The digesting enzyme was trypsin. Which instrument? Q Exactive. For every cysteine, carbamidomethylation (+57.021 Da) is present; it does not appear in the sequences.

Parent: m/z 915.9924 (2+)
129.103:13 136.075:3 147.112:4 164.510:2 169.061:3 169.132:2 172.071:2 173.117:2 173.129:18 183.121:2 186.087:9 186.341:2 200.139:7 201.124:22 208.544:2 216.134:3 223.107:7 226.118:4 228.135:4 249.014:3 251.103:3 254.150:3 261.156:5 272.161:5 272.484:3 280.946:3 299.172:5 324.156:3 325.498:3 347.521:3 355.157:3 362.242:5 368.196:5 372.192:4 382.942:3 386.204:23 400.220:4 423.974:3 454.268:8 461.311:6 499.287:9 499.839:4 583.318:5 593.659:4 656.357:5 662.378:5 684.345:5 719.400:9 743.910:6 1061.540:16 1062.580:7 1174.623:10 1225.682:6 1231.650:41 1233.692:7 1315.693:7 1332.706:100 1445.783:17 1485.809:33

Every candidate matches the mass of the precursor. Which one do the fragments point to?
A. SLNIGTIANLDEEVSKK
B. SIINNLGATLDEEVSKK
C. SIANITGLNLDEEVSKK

Option C.

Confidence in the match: firm
Interpreted peaks: {"y12": 1332.71, "y11": 1231.65, "b4": 386.20, "b2": 201.12, "a2": 173.13, "y13": 1445.78, "y9": 1061.54, "y1-H2O": 129.10, "y10": 1174.62, "int. AN": 186.09, "b5": 499.29, "y6": 719.40, "int. NI-CO": 200.14, "y12-NH3": 1315.69, "y4": 461.31, "b3": 272.16, "y3": 362.24, "b6-NH3": 583.32, "int. IAN": 299.17, "b4-H2O": 368.20, "int. NI": 228.14, "int. ANIT": 400.22, "y1": 147.11, "b3-H2O": 254.15, "int. SK": 216.13}